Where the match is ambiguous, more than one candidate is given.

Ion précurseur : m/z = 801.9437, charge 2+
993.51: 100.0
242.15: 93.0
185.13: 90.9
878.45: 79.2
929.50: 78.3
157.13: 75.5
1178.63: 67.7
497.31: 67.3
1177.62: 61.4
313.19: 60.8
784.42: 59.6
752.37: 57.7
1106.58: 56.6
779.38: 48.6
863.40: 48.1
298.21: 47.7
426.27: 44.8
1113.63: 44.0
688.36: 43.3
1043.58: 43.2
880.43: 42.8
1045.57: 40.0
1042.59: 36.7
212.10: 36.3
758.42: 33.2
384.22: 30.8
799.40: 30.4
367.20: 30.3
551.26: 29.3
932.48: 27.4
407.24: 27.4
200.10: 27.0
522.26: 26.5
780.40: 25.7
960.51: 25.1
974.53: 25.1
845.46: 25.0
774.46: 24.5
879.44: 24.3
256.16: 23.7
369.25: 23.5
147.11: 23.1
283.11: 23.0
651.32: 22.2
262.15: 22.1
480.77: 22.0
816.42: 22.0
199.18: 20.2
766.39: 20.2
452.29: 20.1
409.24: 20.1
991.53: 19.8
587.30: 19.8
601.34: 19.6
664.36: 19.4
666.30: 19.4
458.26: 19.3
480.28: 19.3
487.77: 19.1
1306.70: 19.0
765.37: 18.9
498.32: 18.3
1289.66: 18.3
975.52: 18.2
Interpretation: ALLQAILQTEDM(ox)LK - 99%
Mods: oxidation on M12 | Formula: C70H123N17O23S | Error: +1.9 ppm | Share of listed intensity explained: 46% | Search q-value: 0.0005
Interpreted peaks: y1 at 147.11 | a2 at 157.13 | b2 at 185.13 | b3 at 298.21 | LQA internal at 313.19 | y3 at 407.24 | b4 at 426.27 | y4-CH4SO at 458.26 | b5-NH3 at 480.28 | b5 at 497.31 | y4 at 522.26 | y5 at 651.32 | y6-CH4SO at 688.36 | y6 at 752.37 | y7-NH3 at 863.40 | y7 at 880.43 | y8-CH4SO at 929.50 | y8 at 993.51 | y9 at 1106.58 | y10 at 1177.62 | b11-H2O at 1178.63

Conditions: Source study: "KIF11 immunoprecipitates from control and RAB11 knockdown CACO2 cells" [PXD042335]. The material is from Homo sapiens. Experimental condition: strain: Caco2; material: cell lysate immunoprecipitate. The proteins underwent trypsin digestion. Instrument used: Q Exactive HF. Fragmentation used: HCD.